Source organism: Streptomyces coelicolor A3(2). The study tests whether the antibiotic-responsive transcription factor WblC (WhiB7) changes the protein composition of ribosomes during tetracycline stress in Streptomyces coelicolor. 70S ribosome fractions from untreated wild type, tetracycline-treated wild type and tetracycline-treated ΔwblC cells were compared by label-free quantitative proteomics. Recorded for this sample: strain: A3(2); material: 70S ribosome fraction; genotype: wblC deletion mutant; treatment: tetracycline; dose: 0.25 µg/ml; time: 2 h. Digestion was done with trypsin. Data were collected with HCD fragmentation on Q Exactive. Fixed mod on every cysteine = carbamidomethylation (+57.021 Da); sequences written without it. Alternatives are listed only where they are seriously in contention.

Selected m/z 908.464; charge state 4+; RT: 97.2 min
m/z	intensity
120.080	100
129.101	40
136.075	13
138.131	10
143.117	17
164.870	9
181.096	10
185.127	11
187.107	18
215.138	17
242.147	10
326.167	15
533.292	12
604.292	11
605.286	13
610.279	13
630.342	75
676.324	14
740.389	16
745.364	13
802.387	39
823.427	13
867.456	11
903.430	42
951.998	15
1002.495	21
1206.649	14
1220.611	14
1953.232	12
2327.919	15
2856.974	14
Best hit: LTKIAANEAGITLDDQLFAGPTAVAFVTGDPVESAK (prob. 90%)
PTMs: none
Elemental formula: C162H260N40O54
Bond coverage: 9 of 35
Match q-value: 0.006
Protein match: Large ribosomal subunit protein uL10 (rplJ, P41103)
Neutral mass: 3629.827 Da
Peptide ends: one end was not made by the enzyme
Ions assigned: 120.080 is imm(F) | 630.342 is y6 | 903.430 is y9 | 129.101 is y1-H2O | 802.387 is y8 | 1002.495 is y10 | 215.138 is b2 | 326.167 is int(PVE) | 1220.611 is y12 | 745.364 is y7 | 823.427 is y17^2 | 533.292 is y5 | 185.127 is int(IA) | 242.147 is int(QL)